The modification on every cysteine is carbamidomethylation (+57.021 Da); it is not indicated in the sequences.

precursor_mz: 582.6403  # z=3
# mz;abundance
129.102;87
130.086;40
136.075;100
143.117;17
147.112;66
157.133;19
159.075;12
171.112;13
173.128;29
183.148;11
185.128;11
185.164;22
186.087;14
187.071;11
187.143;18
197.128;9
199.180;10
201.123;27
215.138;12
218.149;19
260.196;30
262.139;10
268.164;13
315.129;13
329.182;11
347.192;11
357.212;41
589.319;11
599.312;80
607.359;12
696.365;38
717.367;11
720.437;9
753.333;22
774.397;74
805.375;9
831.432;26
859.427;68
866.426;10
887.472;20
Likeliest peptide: VRDLDPYIGQELEAK
Certainty: 99%
PTMs: none
Molecular formula: C77H124N20O26
Error: -0.3 ppm
Matched intensity: 69%
Backbone bonds with an ion: 8 of 14
Neutral mass: 1744.899 Da
Residues the ladder does not order: V1-D5, G9-Q10, E11-L12
Annotated peaks:
129.102  y1-H2O
130.086  y1-NH3
136.075  immonium Y
143.117  internal-IG-CO
147.112  y1
171.112  internal-IG
186.087  internal-GQ
201.123  y2-NH3
218.149  y2
315.129  internal-GQE
329.182  y3-H2O
347.192  y3
589.319  y5
599.312  b5
696.365  b6
774.397  y7
831.432  a7
859.427  b7
887.472  y8

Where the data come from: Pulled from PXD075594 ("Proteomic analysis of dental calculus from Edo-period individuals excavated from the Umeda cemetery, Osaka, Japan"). Proteins were proteolysed with trypsin. The mass spectrometer used was Q Exactive Plus, with HCD as the fragmentation method.